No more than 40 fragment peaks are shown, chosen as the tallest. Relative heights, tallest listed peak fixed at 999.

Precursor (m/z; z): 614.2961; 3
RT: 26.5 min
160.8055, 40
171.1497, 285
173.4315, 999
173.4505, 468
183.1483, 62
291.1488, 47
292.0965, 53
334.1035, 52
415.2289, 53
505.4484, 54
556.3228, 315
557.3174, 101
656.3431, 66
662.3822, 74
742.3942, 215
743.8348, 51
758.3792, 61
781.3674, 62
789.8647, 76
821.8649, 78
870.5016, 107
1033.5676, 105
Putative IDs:
1. VVDAM(+15.99)M(+15.99)EYKWPGNIR (confidence 90%)
Modifications: oxidation on M5 and oxidation on M6; Monoisotopic mass: 1839.8648 Da; Backbone bonds with an ion: 5 of 14; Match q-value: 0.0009; From protein: Sigma-54 interacting protein (CD630_32330, Q17ZX8); Protein's organism: Clostridioides difficile; Measured neutral mass: 1839.866 Da
Annotated peaks: 171.1497 a2, 556.3228 y5, 742.3942 y6, 821.8649 y13^2, 870.5016 y7, 1033.5676 y8

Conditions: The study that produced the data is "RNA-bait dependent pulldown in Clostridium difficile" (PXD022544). The biological source of the sample is Clostridioides difficile 630. The sample: strain: 630; material: cell lysate; extract: RNA-bait pull-down eluate (streptavidin beads). Proteins were proteolysed with trypsin. Spectra were acquired by HCD fragmentation; the instrument was Orbitrap Fusion.